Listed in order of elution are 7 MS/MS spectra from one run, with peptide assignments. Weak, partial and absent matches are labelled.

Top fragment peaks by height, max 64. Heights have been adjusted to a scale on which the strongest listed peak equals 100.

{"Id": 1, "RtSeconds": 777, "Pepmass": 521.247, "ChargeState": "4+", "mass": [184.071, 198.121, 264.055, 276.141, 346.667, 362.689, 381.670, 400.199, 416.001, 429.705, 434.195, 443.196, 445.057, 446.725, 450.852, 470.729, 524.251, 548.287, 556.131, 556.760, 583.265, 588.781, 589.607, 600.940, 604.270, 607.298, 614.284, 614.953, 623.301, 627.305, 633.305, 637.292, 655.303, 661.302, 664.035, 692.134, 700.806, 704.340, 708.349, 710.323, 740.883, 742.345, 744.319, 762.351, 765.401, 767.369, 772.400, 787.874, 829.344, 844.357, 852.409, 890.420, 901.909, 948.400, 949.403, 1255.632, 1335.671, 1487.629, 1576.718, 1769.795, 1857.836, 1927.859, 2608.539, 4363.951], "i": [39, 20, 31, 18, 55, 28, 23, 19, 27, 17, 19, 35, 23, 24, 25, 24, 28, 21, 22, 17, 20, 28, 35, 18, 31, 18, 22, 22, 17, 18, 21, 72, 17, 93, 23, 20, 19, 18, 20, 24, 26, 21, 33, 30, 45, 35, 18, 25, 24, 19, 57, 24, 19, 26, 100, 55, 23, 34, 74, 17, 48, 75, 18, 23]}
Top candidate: GPAGPQGP(+15.99)RGDKGETGEQGDR (outside chance); or GPAGP(+15.99)QGPRGDKGETGEQGDR (outside chance); or GP(+15.99)AGPQGPRGDKGETGEQGDR (outside chance)
The peaks do not settle the modification site.
Assignments, assuming the first: 198.121 -> a3; 381.670 -> y7++; 604.270 -> y5; 661.302 -> y6; 744.319 -> y7-H2O; 762.351 -> y7; 787.874 -> y15++; 948.400 -> y9; 1927.859 -> y19

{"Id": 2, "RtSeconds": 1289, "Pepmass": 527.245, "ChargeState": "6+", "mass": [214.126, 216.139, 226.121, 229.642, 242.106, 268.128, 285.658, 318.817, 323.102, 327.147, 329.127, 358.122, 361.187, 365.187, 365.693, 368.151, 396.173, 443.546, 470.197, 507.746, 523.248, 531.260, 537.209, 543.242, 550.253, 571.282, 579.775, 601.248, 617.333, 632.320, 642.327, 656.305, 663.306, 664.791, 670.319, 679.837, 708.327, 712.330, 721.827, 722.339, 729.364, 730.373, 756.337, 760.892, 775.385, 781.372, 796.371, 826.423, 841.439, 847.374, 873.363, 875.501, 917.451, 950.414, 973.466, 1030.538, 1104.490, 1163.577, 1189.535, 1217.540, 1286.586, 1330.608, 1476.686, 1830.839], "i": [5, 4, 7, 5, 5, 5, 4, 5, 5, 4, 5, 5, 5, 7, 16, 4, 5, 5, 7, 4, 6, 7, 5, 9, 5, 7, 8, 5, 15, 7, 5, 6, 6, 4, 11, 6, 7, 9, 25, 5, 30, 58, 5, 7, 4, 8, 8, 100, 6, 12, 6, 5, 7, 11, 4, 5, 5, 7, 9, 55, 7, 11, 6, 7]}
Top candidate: GGP(+15.99)GERGEHGPP(+15.99)GPAGFP(+15.99)GAP(+15.99)GQNGEP(+15.99)GAKGER (outside chance)
Assignments: 226.121 -> int GPA; 268.128 -> int GPP(+15.99); 361.187 -> y3; 365.693 -> y7++; 443.546 -> y13+++; 579.775 -> y11++; 617.333 -> y6; 656.305 -> y13-NH3++; 721.827 -> b16++; 730.373 -> y7; 756.337 -> b8; 950.414 -> b10; 1189.535 -> a13; 1217.540 -> b13; 1286.586 -> y27-NH3++; 1830.839 -> b20

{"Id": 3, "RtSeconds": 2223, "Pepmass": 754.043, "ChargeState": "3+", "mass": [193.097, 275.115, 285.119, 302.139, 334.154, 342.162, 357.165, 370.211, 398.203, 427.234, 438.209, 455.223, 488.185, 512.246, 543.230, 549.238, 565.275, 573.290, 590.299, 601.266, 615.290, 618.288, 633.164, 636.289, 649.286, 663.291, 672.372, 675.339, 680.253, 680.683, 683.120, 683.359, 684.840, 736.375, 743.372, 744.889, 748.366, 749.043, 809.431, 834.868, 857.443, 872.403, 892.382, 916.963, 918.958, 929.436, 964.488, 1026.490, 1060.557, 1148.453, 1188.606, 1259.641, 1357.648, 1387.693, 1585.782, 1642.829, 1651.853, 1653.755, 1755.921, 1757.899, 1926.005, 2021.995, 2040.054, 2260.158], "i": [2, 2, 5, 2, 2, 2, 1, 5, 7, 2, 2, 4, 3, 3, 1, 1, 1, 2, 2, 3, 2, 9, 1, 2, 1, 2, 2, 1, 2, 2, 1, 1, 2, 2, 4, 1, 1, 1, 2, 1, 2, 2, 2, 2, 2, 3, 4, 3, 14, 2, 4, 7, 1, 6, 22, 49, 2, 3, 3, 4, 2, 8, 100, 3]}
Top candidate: GYP(+15.99)GNIGPTGAAGAPGPHGSVGPAGK (outside chance)
Assignments: 193.097 -> a2; 285.119 -> int P(+15.99)GN; 398.203 -> int P(+15.99)GNI; 455.223 -> int P(+15.99)GNIG; 488.185 -> b5-NH3; 601.266 -> b6-NH3; 618.288 -> b6; 672.372 -> y8; 680.683 -> y24+++; 736.375 -> y18-NH3++; 744.889 -> y18++; 748.366 -> prec-NH3+++; 809.431 -> y9; 1060.557 -> y12; 1188.606 -> y14; 1259.641 -> y15; 1387.693 -> y17; 1585.782 -> y19; 1642.829 -> y20; 1755.921 -> y21; 2021.995 -> y24-H2O; 2040.054 -> y24

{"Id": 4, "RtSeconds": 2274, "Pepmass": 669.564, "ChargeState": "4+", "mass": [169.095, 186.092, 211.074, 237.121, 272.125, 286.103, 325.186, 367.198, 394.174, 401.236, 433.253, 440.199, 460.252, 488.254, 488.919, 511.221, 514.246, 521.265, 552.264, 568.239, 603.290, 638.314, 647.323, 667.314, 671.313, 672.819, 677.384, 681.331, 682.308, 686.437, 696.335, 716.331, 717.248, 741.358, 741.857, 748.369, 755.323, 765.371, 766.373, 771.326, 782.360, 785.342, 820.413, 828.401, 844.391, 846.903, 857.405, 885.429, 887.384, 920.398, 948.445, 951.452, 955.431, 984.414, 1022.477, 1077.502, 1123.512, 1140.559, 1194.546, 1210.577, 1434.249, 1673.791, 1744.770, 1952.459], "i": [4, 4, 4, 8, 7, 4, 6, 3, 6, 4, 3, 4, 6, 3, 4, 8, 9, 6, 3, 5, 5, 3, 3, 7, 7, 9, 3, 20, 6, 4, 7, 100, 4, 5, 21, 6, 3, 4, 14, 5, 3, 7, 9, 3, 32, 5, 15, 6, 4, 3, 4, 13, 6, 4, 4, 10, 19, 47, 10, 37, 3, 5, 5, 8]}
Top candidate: GDP(+15.99)GPAGLP(+15.99)GSQGAP(+15.99)GTP(+15.99)GPVGAP(+15.99)GDAGQR (outside chance)
Assignments: 272.125 -> int P(+15.99)GT; 286.103 -> b3; 367.198 -> int P(+15.99)GPV; 511.221 -> b6; 568.239 -> b7; 603.290 -> y6; 647.323 -> y14-H2O++; 681.331 -> b8; 716.331 -> y7; 741.358 -> y16++; 844.391 -> y9; 920.398 -> b11-H2O; 1123.512 -> b13; 1194.546 -> b14; 1210.577 -> y13

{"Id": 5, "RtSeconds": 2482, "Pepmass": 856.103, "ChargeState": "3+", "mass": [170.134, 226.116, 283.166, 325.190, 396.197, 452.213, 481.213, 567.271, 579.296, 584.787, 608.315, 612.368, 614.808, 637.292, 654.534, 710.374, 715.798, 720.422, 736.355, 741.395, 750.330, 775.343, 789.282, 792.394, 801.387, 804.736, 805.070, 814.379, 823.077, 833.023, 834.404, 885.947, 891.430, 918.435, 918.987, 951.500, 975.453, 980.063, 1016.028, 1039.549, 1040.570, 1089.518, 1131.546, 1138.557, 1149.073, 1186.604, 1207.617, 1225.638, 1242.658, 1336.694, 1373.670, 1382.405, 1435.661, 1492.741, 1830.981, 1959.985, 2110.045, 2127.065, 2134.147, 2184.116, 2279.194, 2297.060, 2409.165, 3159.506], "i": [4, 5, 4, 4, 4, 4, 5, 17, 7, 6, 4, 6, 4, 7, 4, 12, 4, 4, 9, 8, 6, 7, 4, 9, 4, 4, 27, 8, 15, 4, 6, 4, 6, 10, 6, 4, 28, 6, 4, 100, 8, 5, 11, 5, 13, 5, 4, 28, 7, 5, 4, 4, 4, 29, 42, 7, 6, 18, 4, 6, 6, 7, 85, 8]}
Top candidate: VGP(+15.99)P(+15.99)GPAGAP(+15.99)GPAGPIGEP(+15.99)GKEGPP(+15.99)GLR (outside chance)
Assignments: 325.190 -> int GPIG; 452.213 -> int P(+15.99)P(+15.99)GPA; 608.315 -> b7; 736.355 -> b9; 741.395 -> y7; 823.077 -> y27+++; 951.500 -> y20++; 1039.549 -> y10; 1131.546 -> b14; 1149.073 -> y25++; 1207.617 -> y12-H2O; 1225.638 -> y12; 2110.045 -> y23-NH3; 2127.065 -> y23; 2184.116 -> y24

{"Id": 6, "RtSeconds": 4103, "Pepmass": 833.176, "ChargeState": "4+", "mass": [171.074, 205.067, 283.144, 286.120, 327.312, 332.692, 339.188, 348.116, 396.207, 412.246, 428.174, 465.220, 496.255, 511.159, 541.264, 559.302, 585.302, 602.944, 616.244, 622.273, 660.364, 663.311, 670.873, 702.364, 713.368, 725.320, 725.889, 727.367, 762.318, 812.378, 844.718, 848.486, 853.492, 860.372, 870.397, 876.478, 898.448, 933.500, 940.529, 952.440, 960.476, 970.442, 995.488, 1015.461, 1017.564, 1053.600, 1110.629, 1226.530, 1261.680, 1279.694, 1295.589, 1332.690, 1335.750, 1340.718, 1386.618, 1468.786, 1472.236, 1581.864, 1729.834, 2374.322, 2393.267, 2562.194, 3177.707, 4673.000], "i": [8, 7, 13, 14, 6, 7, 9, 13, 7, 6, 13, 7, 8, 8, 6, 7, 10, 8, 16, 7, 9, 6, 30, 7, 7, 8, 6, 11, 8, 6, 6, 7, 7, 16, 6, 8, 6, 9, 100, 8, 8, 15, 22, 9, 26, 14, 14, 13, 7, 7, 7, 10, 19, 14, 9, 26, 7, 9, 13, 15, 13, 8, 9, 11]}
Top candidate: GPSGEP(+15.99)GTTGPP(+15.99)GTAGPQGLLGAP(+15.99)GILGLP(+15.99)GSRGER (outside chance)
Assignments: 428.174 -> b5; 670.873 -> y13++; 725.889 -> y15-H2O++; 876.478 -> y18++; 940.529 -> y19++; 1017.564 -> y21++; 1340.718 -> y13; 1468.786 -> y15; 1581.864 -> y16

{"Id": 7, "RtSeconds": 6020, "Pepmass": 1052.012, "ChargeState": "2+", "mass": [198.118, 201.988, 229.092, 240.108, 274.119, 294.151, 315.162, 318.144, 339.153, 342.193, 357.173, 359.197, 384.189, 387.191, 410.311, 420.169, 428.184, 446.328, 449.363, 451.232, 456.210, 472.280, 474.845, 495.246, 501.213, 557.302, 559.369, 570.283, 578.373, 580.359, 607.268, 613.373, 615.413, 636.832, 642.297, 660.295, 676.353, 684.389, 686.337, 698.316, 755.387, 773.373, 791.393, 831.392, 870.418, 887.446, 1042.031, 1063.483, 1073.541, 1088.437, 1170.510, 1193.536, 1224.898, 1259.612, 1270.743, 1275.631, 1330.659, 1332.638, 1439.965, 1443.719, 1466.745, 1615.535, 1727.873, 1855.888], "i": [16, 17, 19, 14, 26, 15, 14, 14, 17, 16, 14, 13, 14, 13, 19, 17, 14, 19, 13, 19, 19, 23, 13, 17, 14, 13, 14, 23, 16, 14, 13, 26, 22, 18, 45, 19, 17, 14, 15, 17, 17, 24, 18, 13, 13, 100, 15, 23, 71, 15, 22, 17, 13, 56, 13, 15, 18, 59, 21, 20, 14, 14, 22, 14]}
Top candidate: SWTGDLLAWWPNPQEFR (favoured)
Assignments: 274.119 -> b2; 387.191 -> int TGDL; 451.232 -> y3; 642.297 -> b6-H2O; 660.295 -> b6; 676.353 -> y5; 755.387 -> b7-H2O; 773.373 -> b7; 870.418 -> y7-NH3; 887.446 -> y7; 1259.612 -> y9; 1330.659 -> y10; 1443.719 -> y11

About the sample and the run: Source species: Rattus norvegicus. Digestion was done with trypsin. The data come from impact II.